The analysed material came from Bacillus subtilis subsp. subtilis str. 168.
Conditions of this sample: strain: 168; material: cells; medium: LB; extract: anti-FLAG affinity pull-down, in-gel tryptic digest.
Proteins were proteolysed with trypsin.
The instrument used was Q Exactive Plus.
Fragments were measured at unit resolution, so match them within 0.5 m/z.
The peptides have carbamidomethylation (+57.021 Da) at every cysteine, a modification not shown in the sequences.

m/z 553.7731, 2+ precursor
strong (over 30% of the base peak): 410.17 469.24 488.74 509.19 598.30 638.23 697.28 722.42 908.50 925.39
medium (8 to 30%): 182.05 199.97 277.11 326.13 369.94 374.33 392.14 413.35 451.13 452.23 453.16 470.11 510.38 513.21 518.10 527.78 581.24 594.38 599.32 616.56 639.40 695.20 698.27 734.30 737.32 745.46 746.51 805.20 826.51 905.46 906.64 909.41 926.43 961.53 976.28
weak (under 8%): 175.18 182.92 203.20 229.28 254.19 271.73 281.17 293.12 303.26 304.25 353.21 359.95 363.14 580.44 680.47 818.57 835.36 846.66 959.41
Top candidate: GNPTVEVEVY
Certainty: almost certain
Formula: C49H75N11O18 | Calculated mass: 1105.5292 Da | Precursor mass error: +2.3 ppm | Matched intensity: 48% | Bond coverage: 6 of 9 | Protein match: Enolase (eno, P37869) | Position in protein: 17-26
Fragment ions: 182.05 y1; 281.17 y2; 410.17 y3; 509.19 y4; 638.23 y5; 737.32 y6; 469.24 b5; 598.30 b6; 697.28 b7; 925.39 b9; 392.14 y3-18; 353.21 b4-17; 451.13 b5-18; 581.24 b6-17; 470.11 b5 isotope; 510.38 y4 isotope; 599.32 b6 isotope; 639.40 y5 isotope; 698.27 b7 isotope; 926.43 b9 isotope